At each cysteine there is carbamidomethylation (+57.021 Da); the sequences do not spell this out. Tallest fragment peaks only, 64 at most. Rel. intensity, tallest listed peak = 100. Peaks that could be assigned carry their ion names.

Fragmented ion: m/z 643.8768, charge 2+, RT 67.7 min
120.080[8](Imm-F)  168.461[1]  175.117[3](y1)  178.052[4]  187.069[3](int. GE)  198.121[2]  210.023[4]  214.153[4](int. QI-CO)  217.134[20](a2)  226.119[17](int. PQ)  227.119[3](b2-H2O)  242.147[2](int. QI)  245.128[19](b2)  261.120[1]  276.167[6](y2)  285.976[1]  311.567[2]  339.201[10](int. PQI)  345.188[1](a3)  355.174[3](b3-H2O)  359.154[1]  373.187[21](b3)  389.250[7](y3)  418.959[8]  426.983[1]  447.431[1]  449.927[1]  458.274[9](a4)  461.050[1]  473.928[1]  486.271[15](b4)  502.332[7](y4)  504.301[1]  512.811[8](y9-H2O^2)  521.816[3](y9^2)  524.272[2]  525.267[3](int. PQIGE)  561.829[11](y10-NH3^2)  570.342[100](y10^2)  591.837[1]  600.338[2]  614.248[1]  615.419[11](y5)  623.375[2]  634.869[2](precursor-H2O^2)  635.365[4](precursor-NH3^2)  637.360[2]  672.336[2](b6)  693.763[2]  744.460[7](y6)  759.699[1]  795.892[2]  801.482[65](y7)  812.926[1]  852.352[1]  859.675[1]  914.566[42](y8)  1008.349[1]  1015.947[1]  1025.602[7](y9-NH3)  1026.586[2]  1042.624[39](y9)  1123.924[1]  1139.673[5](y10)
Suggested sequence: FPQIGELLLTR
Estimated probability: 99%
PTMs: none
Chemical formula: C60H99N15O16
Calculated mass: 1285.7394 Da
Share of listed intensity explained: 89%
Protein match: Pre-mRNA-splicing factor cwf22 (cwf22, Q9P6R9)
Protein positions: 187-197
Neutral mass: 1285.739 Da
Stretches of unproven order: none

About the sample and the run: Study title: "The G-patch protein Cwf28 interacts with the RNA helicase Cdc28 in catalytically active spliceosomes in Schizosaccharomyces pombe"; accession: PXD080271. This sample is of Schizosaccharomyces pombe origin. Proteolysis was carried out with trypsin. Acquired on LTQ Orbitrap Elite with HCD.